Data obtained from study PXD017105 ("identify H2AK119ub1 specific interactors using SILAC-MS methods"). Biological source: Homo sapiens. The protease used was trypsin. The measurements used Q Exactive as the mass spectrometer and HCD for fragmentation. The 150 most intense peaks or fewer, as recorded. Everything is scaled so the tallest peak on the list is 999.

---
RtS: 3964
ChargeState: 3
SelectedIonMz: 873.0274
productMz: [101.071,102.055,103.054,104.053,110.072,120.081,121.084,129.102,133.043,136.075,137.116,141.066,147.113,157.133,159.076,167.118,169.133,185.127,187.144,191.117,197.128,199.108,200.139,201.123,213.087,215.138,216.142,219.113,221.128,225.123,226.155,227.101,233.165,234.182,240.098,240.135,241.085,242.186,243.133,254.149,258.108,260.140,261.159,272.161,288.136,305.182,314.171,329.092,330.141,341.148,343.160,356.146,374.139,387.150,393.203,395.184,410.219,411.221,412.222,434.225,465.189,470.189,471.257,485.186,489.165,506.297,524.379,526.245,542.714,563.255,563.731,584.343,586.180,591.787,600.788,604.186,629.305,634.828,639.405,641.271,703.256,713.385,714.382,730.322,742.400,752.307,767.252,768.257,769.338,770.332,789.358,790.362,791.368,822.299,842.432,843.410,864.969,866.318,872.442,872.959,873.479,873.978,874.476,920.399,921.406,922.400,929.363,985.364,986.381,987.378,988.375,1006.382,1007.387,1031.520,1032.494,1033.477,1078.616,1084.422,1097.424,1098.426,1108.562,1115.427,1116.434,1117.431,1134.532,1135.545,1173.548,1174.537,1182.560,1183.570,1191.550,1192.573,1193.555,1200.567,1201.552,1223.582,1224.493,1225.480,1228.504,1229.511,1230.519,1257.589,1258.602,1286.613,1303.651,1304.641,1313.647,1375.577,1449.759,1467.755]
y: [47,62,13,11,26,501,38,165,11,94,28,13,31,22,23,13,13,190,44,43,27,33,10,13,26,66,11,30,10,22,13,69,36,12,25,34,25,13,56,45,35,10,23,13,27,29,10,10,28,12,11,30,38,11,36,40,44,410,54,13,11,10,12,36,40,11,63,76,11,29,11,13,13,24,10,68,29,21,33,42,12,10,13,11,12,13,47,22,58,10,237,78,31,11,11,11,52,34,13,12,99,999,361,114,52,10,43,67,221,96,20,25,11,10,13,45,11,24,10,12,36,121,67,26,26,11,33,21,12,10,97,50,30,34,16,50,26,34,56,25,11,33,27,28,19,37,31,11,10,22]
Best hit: FAPEM(+15.99)DDYVGTFLEGC(+57.02)QDDPER(+10.01)
Certainty: probable, 95%
PTMs: oxidation on M5, carbamidomethylation on C16 and a heavy SILAC label on R22; Calculated mass: 2616.0660 Da; Organism: Homo sapiens; Precursor neutral mass: 2616.060 Da
Peak annotations:
120.081  Imm-F
411.221  y3
986.381  y8
185.127  y1
1115.427  y9
987.378  y8 isotope
136.075  Imm-Y
526.245  y4
227.101  PE internal
604.186  PEM(+15.99)DD internal
985.364  b8
1116.434  y9 isotope
215.138  LE-CO internal
102.055  Imm-E
769.338  y6
1228.504  y10
243.133  LE internal
412.222  y3 isotope
101.071  Imm-Q
767.252  PEM(+15.99)DDY internal
191.117  a2
929.363  y7
641.271  y5
489.165  PEM(+15.99)D internal
121.084  Imm-F isotope
374.139  PEM(+15.99) internal
485.186  y8-NH3++
233.165  FL-CO internal
199.108  PE-CO internal
219.113  b2
213.087  DP internal
1117.431  y9 2nd isotope
1224.493  b11-H2O
1229.511  y10 isotope
1084.422  b9
159.076  GT internal
261.159  FL internal
768.257  PEM(+15.99)DDY internal isotope
225.123  LE-H2O internal
988.375  y8 2nd isotope
141.066  GT-H2O internal
752.307  y6-NH3
167.118  y1-H2O
1098.426  y9-H2O isotope
216.142  LE-CO internal isotope
1230.519  y10 2nd isotope
822.299  b7
465.189  y7++
104.053  Imm-M
133.043  Imm-C(cam)
1375.577  y11
314.171  y2
1097.424  y9-H2O